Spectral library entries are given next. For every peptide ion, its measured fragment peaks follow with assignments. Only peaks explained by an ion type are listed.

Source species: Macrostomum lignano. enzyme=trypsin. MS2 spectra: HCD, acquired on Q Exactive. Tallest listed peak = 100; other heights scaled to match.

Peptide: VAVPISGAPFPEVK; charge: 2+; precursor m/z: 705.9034
peak_mz=120.081 h=73 label=F immonium
peak_mz=129.103 h=63 label=y1-H2O
peak_mz=130.086 h=12 label=y1-NH3
peak_mz=143.118 h=46 label=a2
peak_mz=147.113 h=21 label=y1
peak_mz=171.113 h=100 label=b2
peak_mz=246.181 h=21 label=y2
peak_mz=268.165 h=10 label=int. AVP
peak_mz=270.181 h=12 label=b3
peak_mz=298.176 h=30 label=int. PIS
peak_mz=313.150 h=10 label=int. SGAP
peak_mz=326.170 h=16 label=int. PEV
peak_mz=426.235 h=12 label=int. PISGA
peak_mz=472.277 h=71 label=y4
peak_mz=571.315 h=12 label=y11^2
peak_mz=716.399 h=59 label=y6
peak_mz=844.455 h=13 label=y8
peak_mz=931.486 h=51 label=y9
peak_mz=1141.627 h=26 label=y11
Match confidence: 99%

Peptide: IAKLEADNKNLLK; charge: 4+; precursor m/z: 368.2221
peak_mz=102.055 h=4 label=E immonium
peak_mz=129.102 h=100 label=y1-H2O
peak_mz=130.086 h=19 label=y1-NH3
peak_mz=147.113 h=22 label=y1
peak_mz=157.134 h=4 label=a2
peak_mz=185.128 h=2 label=b2
peak_mz=242.186 h=2 label=y2-H2O
peak_mz=260.197 h=8 label=y2
peak_mz=295.213 h=3 label=b3-H2O
peak_mz=296.197 h=2 label=b3-NH3
peak_mz=313.223 h=3 label=b3
peak_mz=356.721 h=2 label=y6-NH3^2
peak_mz=365.234 h=4 label=y6^2
peak_mz=373.281 h=2 label=y3
peak_mz=487.323 h=3 label=y4
peak_mz=579.329 h=2 label=y10^2
peak_mz=915.525 h=3 label=y8
Match confidence: 99%

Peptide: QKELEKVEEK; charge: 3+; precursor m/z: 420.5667
peak_mz=101.072 h=6 label=a1
peak_mz=102.055 h=17 label=E immonium
peak_mz=129.102 h=100 label=y1-H2O
peak_mz=130.086 h=20 label=y1-NH3
peak_mz=147.113 h=20 label=y1
peak_mz=239.150 h=11 label=b2-H2O
peak_mz=240.134 h=29 label=b2-NH3
peak_mz=258.145 h=20 label=y2-H2O
peak_mz=276.156 h=16 label=y2
peak_mz=368.193 h=4 label=b3-H2O
peak_mz=369.177 h=13 label=b3-NH3
peak_mz=372.201 h=4 label=y6-H2O^2
peak_mz=387.187 h=17 label=y3-H2O
peak_mz=405.198 h=8 label=y3
peak_mz=414.563 h=14 label=precursor-H2O^3
peak_mz=414.893 h=23 label=precursor-NH3^3
peak_mz=437.747 h=4 label=y7^2
peak_mz=482.261 h=7 label=b4-NH3
peak_mz=493.265 h=6 label=y8-H2O^2
peak_mz=504.267 h=19 label=y4
peak_mz=610.319 h=5 label=b5-H2O
peak_mz=611.304 h=4 label=b5-NH3
peak_mz=632.362 h=7 label=y5
peak_mz=761.406 h=3 label=y6
Match confidence: 99%

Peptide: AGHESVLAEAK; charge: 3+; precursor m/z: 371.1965
peak_mz=101.071 h=10 label=a2
peak_mz=102.055 h=28 label=E immonium
peak_mz=110.072 h=70 label=H immonium
peak_mz=129.102 h=93 label=y1-H2O
peak_mz=130.086 h=39 label=y1-NH3
peak_mz=147.113 h=67 label=y1
peak_mz=200.139 h=17 label=y2-H2O
peak_mz=201.124 h=28 label=y2-NH3
peak_mz=218.150 h=100 label=y2
peak_mz=266.125 h=27 label=b3
peak_mz=314.171 h=11 label=int. LAE
peak_mz=324.130 h=10 label=int. GHE
peak_mz=329.182 h=38 label=y3-H2O
peak_mz=347.192 h=16 label=y3
peak_mz=395.167 h=21 label=b4
peak_mz=418.229 h=83 label=y4
peak_mz=464.189 h=35 label=b5-H2O
peak_mz=482.200 h=31 label=b5
peak_mz=531.314 h=31 label=y5
peak_mz=553.273 h=11 label=a6
peak_mz=563.257 h=36 label=b6-H2O
peak_mz=581.268 h=21 label=b6
Match confidence: 99%